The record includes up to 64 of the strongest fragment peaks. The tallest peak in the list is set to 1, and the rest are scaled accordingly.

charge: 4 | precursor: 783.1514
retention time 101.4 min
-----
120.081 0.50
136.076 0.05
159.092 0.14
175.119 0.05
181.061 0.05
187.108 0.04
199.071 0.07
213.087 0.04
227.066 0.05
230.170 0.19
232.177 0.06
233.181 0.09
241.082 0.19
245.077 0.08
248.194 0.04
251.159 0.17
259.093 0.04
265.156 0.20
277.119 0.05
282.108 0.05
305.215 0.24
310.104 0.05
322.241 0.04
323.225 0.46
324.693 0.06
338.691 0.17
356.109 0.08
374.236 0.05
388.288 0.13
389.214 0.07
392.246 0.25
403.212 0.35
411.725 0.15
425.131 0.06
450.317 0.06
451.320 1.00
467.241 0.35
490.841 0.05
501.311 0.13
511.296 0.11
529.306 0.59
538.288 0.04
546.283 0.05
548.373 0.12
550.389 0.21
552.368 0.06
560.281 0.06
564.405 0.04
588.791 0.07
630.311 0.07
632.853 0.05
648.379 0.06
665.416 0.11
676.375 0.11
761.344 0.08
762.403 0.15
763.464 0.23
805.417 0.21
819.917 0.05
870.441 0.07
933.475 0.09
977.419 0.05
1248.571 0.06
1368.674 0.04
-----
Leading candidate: [TMTpro]-SHFEQWGTLTDC[Carbamidomethyl]VVMRDPNTK[TMTpro], probability 0.99
PTMs: a TMTpro tag on the N-terminus, carbamidomethylation on C12 and a TMTpro tag on K21; Chemical formula: C124[13C]14H215N33[15N]4O41S2; Protein match: Heterogeneous nuclear ribonucleoprotein A1 (Hnrnpa1, P49312)
Fragment ions: 120.081 (immonium F); 159.092 (immonium W); 213.087 (int DP); 265.156 (b2 2+); 277.119 (int FE); 305.215 (cleaved tag); 338.691 (b3 2+); 389.214 (y7 3+); 392.246 (b1); 403.212 (b4 2+); 451.320 (y1); 467.241 (b5 2+); 501.311 (a2); 511.296 (b2-H2O); 529.306 (b2); 552.368 (y2); 560.281 (b6 2+); 588.791 (b7 2+); 630.311 (b8-H2O 2+); 632.853 (y8 2+); 648.379 (a3); 676.375 (b3); 762.403 (y10 2+); 763.464 (y4); 805.417 (b4); 819.917 (y11 2+); 870.441 (y12 2+); 933.475 (b5)

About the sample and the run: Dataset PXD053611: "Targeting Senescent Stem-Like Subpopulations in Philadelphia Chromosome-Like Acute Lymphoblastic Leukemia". Biological source: Mus musculus. The sample: run type: fraction series; material: leukemia cells from xenograft; health: CRLF2-rearranged Ph-like B-cell acute lymphoblastic leukemia; treatment: ruxolitinib in vivo; extract: TiO2 phosphopeptide enrichment; mixed channels: ruxolitinib 0, 3, 7, 28, 56 days in two xenograft models; fraction: 20. The digesting enzyme was trypsin. For these measurements the instrument was Q Exactive HF and fragmentation was done by HCD.